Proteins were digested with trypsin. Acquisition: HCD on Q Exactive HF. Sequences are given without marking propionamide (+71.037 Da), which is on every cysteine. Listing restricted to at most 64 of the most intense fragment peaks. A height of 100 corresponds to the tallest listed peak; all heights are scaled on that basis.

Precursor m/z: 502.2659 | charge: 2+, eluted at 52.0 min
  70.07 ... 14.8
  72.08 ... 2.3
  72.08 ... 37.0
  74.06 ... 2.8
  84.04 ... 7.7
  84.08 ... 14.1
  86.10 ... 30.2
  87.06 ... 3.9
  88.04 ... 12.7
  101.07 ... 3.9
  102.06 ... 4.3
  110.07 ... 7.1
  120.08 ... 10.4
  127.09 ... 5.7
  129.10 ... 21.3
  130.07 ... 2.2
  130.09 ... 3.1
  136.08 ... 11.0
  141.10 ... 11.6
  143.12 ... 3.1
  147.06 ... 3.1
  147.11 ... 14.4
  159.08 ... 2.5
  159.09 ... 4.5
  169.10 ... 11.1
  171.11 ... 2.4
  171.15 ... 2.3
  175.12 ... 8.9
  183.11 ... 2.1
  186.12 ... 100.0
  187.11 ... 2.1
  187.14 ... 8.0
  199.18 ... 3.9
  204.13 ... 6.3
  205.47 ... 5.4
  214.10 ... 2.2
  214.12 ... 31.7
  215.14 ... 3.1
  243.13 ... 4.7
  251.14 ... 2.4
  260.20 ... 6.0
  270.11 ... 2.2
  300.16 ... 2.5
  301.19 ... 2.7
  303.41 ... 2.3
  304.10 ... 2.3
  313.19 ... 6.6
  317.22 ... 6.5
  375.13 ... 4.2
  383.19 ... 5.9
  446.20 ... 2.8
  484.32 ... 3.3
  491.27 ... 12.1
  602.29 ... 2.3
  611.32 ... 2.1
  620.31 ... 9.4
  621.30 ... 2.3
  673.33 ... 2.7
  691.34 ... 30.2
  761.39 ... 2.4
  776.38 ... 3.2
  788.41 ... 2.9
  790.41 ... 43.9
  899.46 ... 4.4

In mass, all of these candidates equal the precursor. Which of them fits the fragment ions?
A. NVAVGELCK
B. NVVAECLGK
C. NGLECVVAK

NVVAECLGK, labeled B.

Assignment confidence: 99%
Peak assignments: imm(V) at 72.08, imm(E-H2O) at 84.04, imm(K-NH3) at 84.08, imm(L/I) at 86.10, a1 at 87.06, imm(E) at 102.06, y1-H2O at 129.10, y1-NH3 at 130.09, VA-CO internal at 143.12, y1 at 147.11, VA internal at 171.11, a2 at 186.12, y2-NH3 at 187.11, y2 at 204.13, b2 at 214.12, VAE internal at 300.16, EC internal at 304.10, b3 at 313.19, y3 at 317.22, AEC internal at 375.13, y4 at 491.27, y5 at 620.31, y6-H2O at 673.33, y6 at 691.34, y7 at 790.41